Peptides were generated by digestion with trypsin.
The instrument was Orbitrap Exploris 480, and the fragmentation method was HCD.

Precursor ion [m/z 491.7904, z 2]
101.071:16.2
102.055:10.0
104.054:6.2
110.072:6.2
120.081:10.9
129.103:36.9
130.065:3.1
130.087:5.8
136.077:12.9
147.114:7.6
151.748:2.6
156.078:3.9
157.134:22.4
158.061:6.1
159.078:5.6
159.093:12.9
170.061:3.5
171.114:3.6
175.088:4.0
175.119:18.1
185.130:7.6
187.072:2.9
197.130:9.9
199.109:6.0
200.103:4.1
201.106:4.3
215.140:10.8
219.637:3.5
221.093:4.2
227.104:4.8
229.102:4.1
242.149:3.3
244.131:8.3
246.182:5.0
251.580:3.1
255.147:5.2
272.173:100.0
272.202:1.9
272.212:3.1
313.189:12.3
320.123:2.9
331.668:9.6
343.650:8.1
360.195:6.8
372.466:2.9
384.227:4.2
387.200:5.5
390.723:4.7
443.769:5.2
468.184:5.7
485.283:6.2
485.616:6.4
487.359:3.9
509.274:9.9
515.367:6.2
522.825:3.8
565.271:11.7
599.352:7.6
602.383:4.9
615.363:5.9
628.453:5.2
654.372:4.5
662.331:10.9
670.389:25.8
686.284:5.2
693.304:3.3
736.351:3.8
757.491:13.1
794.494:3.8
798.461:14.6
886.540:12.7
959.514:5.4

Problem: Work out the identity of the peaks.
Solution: Q immonium = 101.071; a(2) = 157.134; y(1) = 175.119; b(2) = 185.130; y(2)-NH3 = 255.147; y(2) = 272.173; b(3) = 313.189; b(4) = 384.227; y(3) = 387.200; y(7)-H2O^2+ = 390.723; y(5) = 599.352; y(6) = 670.389; y(7) = 798.461

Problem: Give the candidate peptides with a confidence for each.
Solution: ALQAVLDPR - 99%